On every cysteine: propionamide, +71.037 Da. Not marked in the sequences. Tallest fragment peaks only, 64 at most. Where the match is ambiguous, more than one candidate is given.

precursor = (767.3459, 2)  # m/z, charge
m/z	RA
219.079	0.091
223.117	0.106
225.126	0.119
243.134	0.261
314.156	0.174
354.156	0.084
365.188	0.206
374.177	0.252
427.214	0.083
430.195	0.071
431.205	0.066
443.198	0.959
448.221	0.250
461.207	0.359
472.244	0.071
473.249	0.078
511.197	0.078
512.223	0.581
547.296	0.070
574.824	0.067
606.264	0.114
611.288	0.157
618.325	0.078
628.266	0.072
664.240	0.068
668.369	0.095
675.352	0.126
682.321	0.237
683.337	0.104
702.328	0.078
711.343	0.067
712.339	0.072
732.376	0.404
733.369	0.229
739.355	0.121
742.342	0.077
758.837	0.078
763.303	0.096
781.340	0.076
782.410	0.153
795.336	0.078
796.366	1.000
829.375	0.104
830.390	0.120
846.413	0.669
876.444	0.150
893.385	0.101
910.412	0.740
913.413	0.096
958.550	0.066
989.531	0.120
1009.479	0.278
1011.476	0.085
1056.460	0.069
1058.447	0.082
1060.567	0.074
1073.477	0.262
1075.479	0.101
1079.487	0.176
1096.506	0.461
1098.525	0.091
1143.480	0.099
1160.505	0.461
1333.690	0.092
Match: [+42.0106]-SIMSYNGGAVM[+15.9949]AM[+15.9949]K
Match probability: 0.99
PTMs: acetylation on the N-terminus, oxidation on M11 and oxidation on M13 | Calculated mass: 1532.6673 Da | Bonds covered: 10 of 13 | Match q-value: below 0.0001 | Neutral mass: 1532.677 Da
What each peak is: [(796.366, "y8+"), (443.198, "b4-H2O+"), (910.412, "y9+"), (846.413, "y9-CH4SO+"), (512.223, "y4+"), (1096.506, "y11-CH4SO+"), (1160.505, "y11+"), (732.376, "y8-CH4SO+"), (461.207, "b4+"), (1009.479, "y10-CH4SO+"), (1073.477, "y10+"), (243.134, "b2+"), (374.177, "b3+"), (448.221, "y4-CH4SO+"), (682.321, "y6+"), (365.188, "y3+"), (611.288, "y5+"), (675.352, "y7-CH4SO+"), (739.355, "y7+"), (225.126, "b2-H2O+"), (606.264, "b5-H2O+"), (893.385, "y9-NH3+"), (1143.480, "y11-NH3+"), (219.079, "internal MS"), (795.336, "b7+"), (758.837, "precursor-NH3++"), (618.325, "y6-CH4SO+"), (1056.460, "y10-NH3+")]

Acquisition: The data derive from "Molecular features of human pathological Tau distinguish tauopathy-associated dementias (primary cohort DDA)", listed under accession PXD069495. The sample is from Homo sapiens. Experimental condition: material: cerebral cortex; clinical group: Alzheimer disease; extract: sarkosyl-insoluble fraction. Digestion was done with trypsin. Analysis was carried out on timsTOF Pro.